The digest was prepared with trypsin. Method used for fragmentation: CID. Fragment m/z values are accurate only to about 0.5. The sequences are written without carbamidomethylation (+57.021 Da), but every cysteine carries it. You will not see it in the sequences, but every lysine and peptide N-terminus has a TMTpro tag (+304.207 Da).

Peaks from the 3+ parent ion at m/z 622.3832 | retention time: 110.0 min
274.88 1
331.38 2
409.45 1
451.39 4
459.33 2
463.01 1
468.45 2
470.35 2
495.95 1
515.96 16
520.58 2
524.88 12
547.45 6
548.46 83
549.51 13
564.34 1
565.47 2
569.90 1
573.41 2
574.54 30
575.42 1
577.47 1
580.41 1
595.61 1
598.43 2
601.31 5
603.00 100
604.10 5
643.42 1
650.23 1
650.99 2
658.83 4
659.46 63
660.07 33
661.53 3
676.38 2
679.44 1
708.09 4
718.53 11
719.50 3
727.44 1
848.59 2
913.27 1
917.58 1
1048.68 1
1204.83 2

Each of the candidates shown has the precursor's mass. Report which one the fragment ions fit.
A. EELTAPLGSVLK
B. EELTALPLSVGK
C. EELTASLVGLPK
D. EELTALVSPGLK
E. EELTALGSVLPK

C
Count the b and y ions that match: 5 for A, 4 for B, 12 for C, 6 for D and 9 for E.

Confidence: 99%
Annotation: 451.39 is y1 | 468.45 is b6(2+) | 515.96 is b7-18(2+) | 524.88 is b7(2+) | 548.46 is y2 | 549.51 is y2+i | 565.47 is b8-18(2+) | 574.54 is b8(2+) | 603.00 is b9(2+) | 659.46 is b10(2+) | 661.53 is y3 | 676.38 is b3 | 718.53 is y4 | 719.50 is y4+i | 1048.68 is b7 | 1204.83 is b9